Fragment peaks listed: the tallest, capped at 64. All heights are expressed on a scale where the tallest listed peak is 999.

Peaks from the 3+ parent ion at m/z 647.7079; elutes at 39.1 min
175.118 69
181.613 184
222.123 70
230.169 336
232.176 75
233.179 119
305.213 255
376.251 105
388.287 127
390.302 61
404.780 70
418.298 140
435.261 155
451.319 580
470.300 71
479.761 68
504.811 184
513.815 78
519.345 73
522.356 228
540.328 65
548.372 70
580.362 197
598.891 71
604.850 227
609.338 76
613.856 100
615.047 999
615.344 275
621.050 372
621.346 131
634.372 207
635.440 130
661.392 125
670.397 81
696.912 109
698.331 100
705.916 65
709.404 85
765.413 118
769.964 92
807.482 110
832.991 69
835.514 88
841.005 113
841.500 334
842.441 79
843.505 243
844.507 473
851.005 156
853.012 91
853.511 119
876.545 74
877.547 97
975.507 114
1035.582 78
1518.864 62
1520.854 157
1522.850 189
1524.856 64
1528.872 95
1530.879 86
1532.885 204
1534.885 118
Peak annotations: 451.319 y1; 522.356 y2; 635.440 y3; 835.514 y5; 376.251 b1; 404.780 b2 2+; 470.300 b3 2+; 1035.582 y7-H3PO4; 504.811 b4-H3PO4 2+; 540.328 b5-H3PO4 2+; 604.850 b6-H3PO4 2+; 661.392 b7-H3PO4 2+; 696.912 b8-H3PO4 2+; 615.047 precursor-H3PO4 3+; 305.213 tag ion
Plausible peptides:
1. [+304.2071]-AK[+304.2071]MS[+79.9663]AELAK[+304.2071] [high]
Monoisotopic mass: 1940.0988 Da | Precursor mass error: +1.6 ppm | Bond coverage: 7 of 8 | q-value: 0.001 | Measured neutral mass: 1940.102 Da

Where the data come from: Sampled organism(s): Homo sapiens. The sample: strain: RPE1; material: cells; tmt mix: wild type and Cdh1 mutant, barasertib and untreated. The proteins were cleaved with trypsin. Setup: Orbitrap Eclipse, HCD.